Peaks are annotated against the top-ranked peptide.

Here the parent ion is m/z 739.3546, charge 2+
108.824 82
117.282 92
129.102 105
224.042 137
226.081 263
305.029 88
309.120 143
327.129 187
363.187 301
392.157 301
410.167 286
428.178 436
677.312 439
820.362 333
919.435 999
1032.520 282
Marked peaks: 129.102 is y1-H2O, 226.081 is b2-H2O, 327.129 is b3-H2O, 363.187 is y3, 428.178 is b4-H2O, 677.312 is y7, 820.362 is y8, 919.435 is y9, 1032.520 is y10
Rank 1: ENTTIVE[Methyl]GAGETDK
Match confidence: possible, 40%
Precursor neutral mass: 1476.695 Da

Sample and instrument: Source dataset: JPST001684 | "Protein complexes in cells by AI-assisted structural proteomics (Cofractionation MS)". Taxon: Bacillus subtilis subsp. subtilis str. 168. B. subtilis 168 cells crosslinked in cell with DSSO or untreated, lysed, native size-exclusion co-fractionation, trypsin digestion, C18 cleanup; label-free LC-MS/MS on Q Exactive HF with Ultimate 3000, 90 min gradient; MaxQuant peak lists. Sample conditions: strain: 168. The peptides result from digestion with trypsin.